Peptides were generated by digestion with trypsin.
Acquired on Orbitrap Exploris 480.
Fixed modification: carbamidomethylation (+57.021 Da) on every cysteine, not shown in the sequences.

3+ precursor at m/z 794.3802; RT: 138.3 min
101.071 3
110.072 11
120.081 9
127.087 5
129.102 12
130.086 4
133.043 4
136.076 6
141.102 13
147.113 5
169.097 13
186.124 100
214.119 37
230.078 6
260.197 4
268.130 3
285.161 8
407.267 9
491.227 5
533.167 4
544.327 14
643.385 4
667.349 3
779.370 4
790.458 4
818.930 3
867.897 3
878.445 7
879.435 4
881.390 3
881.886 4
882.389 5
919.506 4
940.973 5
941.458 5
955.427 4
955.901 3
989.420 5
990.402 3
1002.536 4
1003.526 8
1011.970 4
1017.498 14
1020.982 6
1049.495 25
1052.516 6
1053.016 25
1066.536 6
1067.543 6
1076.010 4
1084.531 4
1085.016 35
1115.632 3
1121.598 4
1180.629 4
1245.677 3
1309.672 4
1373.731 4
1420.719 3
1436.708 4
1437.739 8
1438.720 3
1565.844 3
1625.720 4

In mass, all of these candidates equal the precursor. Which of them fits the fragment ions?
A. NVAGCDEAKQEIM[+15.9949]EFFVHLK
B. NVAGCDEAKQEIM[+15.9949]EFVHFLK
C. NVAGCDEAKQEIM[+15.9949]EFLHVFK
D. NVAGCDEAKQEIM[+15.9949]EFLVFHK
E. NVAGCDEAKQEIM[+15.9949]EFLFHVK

The answer is B, NVAGCDEAKQEIM[+15.9949]EFVHFLK.

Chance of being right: 99%
Annotated peaks:
147.113	y1 +K
260.197	y2 +L
407.267	y3 +F
544.327	y4 +H
643.385	y5 +V
790.458	y6 +F
919.506	y7 +E
1066.536	y8 +M[+15.9949]
1436.708	y11 +QEI
1084.531	y18++
214.119	b2 +NV
285.161	b3 +A
129.102	y1-H2O
130.086	y1-NH3
1049.495	y8-NH3
1115.632	y9-CH4SO
1011.970	y16-NH3++
1052.516	y18-CH4SO++
1076.010	y18-NH3++
268.130	b3-NH3
186.124	a2
101.071	Q immonium
110.072	H immonium
120.081	F immonium
133.043	C(cam) immonium
1067.543	y8 isotope